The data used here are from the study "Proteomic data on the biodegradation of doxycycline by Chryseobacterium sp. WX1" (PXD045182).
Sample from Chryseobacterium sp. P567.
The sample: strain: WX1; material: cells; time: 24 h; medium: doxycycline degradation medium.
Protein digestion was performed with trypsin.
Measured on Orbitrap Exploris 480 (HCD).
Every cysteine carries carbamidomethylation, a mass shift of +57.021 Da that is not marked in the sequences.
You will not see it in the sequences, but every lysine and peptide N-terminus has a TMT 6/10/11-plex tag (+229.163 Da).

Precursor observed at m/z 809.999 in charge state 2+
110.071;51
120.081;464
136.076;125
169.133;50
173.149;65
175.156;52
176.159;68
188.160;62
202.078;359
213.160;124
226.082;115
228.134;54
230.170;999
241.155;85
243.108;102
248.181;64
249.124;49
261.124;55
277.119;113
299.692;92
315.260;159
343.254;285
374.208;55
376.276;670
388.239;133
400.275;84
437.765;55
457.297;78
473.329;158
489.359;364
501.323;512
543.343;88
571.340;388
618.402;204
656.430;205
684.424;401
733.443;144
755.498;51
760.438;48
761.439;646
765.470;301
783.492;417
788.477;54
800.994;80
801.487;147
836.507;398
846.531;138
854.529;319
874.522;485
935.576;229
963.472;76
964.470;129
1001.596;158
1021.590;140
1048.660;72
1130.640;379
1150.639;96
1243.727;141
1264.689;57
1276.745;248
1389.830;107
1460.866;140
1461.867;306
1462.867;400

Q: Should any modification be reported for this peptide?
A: Modifications to report: none.

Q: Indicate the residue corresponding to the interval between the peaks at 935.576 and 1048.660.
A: For a gap of 113.084, the match is leucine or isoleucine (L/I), with residue mass 113.084.

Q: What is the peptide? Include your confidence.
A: LGGNIVAFEIK - secure, 99%

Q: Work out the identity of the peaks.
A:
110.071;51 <?>
120.081;464 <Imm-F>
136.076;125 <?>
169.133;50 <?>
173.149;65 <?>
175.156;52 <?>
176.159;68 <?>
188.160;62 <?>
202.078;359 <?>
213.160;124 <int IV>
226.082;115 <?>
228.134;54 <int NI>
230.170;999 <intact tag>
241.155;85 <?>
243.108;102 <?>
248.181;64 <?>
249.124;49 <int FE-CO>
261.124;55 <?>
277.119;113 <int FE>
299.692;92 <?>
315.260;159 <a1>
343.254;285 <b1>
374.208;55 <?>
376.276;670 <y1>
388.239;133 <?>
400.275;84 <b2>
437.765;55 <?>
457.297;78 <b3>
473.329;158 <?>
489.359;364 <y2>
501.323;512 <?>
543.343;88 <a4>
571.340;388 <b4>
618.402;204 <y3>
656.430;205 <a5>
684.424;401 <b5>
733.443;144 <?>
755.498;51 <a6>
760.438;48 <?>
761.439;646 <?>
765.470;301 <y4>
783.492;417 <b6>
788.477;54 <?>
800.994;80 <precursor-H2O++>
801.487;147 <precursor-NH3++>
836.507;398 <y5>
846.531;138 <?>
854.529;319 <b7>
874.522;485 <?>
935.576;229 <y6>
963.472;76 <?>
964.470;129 <?>
1001.596;158 <b8>
1021.590;140 <?>
1048.660;72 <y7>
1130.640;379 <b9>
1150.639;96 <?>
1243.727;141 <b10>
1264.689;57 <?>
1276.745;248 <y10>
1389.830;107 <?>
1460.866;140 <?>
1461.867;306 <?>
1462.867;400 <?>

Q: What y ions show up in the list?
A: y1, y2, y3, y4, y5, y6, y7 and y10.

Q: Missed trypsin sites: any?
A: There are none.